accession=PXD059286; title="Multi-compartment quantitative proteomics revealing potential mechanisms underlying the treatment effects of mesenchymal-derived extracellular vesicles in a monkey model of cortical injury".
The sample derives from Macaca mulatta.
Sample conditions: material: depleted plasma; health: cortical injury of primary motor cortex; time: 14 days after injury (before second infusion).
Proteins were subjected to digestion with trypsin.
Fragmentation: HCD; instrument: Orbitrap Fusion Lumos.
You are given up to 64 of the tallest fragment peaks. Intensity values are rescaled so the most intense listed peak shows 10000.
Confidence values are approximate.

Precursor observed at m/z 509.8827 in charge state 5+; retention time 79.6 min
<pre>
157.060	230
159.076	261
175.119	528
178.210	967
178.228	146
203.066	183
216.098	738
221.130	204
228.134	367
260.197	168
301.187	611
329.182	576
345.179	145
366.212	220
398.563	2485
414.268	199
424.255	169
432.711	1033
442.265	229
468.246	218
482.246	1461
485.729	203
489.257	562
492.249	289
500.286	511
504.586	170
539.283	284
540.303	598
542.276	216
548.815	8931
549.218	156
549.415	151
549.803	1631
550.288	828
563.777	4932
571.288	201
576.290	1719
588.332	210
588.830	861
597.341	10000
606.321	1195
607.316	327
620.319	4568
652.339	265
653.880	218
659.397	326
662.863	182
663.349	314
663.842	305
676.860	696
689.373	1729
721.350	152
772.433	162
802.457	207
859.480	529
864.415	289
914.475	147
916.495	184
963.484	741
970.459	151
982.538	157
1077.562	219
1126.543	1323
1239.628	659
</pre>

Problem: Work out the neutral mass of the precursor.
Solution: Mass (neutral) 2544.377 Da, computed as (m/z − 1.00728) × 5.

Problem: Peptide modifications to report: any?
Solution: No.

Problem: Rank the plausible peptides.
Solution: GVAMHRPDVYLLPPAREQLNLR (99%)

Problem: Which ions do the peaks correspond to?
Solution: y10^2 (597.341), y9^2 (548.815), b10^2 (563.777), b11^2 (620.319), y10^3 (398.563), b9^2 (482.246), b10 (1126.543), b8^2 (432.711), y10-NH3^2 (588.830), b9 (963.484), b12^2 (676.860), b11 (1239.628), y9-NH3^2 (540.303), y1 (175.119), y8^2 (500.286), b3 (228.134), b8 (864.415), b6 (652.339), y9^3 (366.212), y11^2 (653.880), y10-H2O^2 (588.332), y6 (772.433), y8-NH3 (982.538)
Probably mixed in: TGGLLSGWAR (2+), giving b2 (159.076), b3 (216.098), b4 (329.182), b5 (442.265), y4 (489.257), y5 (576.290), y6 (689.373), y7 (802.457), y8 (859.480), y9 (916.495)